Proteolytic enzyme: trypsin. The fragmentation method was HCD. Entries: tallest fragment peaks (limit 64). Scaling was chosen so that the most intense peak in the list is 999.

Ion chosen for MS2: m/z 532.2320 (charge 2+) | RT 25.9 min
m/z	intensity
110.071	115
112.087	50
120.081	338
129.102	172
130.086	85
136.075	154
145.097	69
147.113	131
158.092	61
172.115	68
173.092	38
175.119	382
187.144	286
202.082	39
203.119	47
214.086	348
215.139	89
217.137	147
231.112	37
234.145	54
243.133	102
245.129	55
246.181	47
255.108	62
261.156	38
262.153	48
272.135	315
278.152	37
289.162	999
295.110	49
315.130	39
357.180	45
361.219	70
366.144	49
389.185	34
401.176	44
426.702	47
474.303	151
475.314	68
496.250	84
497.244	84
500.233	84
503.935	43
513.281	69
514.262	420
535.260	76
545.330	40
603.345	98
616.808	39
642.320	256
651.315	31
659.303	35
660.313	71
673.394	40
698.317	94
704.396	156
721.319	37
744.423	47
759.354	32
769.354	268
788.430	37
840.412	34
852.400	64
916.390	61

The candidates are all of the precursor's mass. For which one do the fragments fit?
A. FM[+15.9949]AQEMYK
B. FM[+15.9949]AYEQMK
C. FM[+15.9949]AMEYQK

B fits best. Matched fragment ions of the b and y series: 6 for A, 8 for B and 6 for C.

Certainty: 99%
Fragment matches: 120.081 -> F immonium, 769.354 -> y6, 129.102 -> y1-18, 136.075 -> Y immonium, 147.113 -> y1, 698.317 -> y5, 130.086 -> y1-17, 500.233 -> precursor-64^2, 535.260 -> y4, 916.390 -> y7, 295.110 -> b2, 366.144 -> b3, 278.152 -> y2, 231.112 -> b2-64, 389.185 -> y3-17